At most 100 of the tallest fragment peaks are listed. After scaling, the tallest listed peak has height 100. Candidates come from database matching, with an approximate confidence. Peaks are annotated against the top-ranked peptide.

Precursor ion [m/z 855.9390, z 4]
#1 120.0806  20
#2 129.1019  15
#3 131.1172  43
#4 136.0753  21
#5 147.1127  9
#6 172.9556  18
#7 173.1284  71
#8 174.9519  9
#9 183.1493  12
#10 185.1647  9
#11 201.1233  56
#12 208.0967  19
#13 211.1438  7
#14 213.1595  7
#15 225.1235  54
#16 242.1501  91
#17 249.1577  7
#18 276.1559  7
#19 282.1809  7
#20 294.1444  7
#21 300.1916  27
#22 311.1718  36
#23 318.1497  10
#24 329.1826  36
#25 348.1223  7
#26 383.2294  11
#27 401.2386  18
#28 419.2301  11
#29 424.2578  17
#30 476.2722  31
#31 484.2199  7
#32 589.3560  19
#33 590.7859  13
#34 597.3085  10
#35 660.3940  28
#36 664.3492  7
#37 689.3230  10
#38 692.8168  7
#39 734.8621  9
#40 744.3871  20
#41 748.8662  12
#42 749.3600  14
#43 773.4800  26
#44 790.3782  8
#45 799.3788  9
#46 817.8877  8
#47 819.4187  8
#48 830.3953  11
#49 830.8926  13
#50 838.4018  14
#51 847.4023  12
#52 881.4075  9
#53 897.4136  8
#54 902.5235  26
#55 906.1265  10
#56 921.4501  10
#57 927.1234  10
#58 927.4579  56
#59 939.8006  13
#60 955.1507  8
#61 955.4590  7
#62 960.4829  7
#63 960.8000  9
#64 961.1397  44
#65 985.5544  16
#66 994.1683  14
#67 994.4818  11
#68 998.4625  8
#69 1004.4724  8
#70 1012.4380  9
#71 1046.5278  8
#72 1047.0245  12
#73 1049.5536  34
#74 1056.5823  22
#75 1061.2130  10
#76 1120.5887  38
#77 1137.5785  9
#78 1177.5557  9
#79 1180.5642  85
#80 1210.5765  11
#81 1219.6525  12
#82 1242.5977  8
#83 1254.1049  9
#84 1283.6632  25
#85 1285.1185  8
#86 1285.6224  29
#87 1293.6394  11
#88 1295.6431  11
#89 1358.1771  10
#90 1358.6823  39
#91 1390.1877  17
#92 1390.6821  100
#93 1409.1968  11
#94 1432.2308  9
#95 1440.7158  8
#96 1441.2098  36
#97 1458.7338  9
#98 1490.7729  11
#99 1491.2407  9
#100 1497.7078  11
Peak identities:
147.1127 → y1 +K
276.1559 → y2 +E
476.2722 → y4 +SL
589.3560 → y5 +L
660.3940 → y6 +A
773.4800 → y7 +L
902.5235 → y8 +E
1049.5536 → y9 +M[+15.9949]
1120.5887 → y10 +A
1283.6632 → y11 +Y
1285.1185 → y23++
1390.1877 → y25++ +PL
927.1234 → y25+++
1440.7158 → y26++ +T
960.8000 → y26+++
242.1501 → b2 +LQ
329.1826 → b3 +S
129.1019 → y1-H2O
985.5544 → y9-CH4SO
1219.6525 → y11-CH4SO
1358.1771 → y25-CH4SO++
225.1235 → b2-NH3
311.1718 → b3-H2O
424.2578 → b4-H2O
1004.4724 → b19-NH3++
282.1809 → int. SIV-H2O
300.1916 → int. SIV
348.1223 → int. AM[+15.9949]E
401.2386 → int. SIVT
419.2301 → int. ALYA
120.0806 → imm(F)
136.0753 → imm(Y)
Candidate peptides:
#1 LQSIVTPLSEFDHADKGDALYAM[+15.9949]ELALSLEK (confidence 99%)
Elemental formula: C152H242N36O51S | Error: +2.9 ppm | Explained intensity: 38% | Cleavages seen: 15 of 30 | Source protein: Ferritin (KIW84_021039, A0A9D4Y7B2) | Residues: 190-220 | Precursor neutral mass: 3419.727 Da | Stretches of unproven order: L1-Q2, I4-V5, P7-L8, S9-L20, S28-L29

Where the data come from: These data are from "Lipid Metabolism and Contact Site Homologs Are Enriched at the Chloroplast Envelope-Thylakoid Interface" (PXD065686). Sample origin: Lathyrus oleraceus. The sample: material: chloroplast membrane fraction; extract: sucrose gradient membrane fraction, in-gel tryptic digest. The digest was prepared with trypsin. Instrument: Orbitrap Eclipse.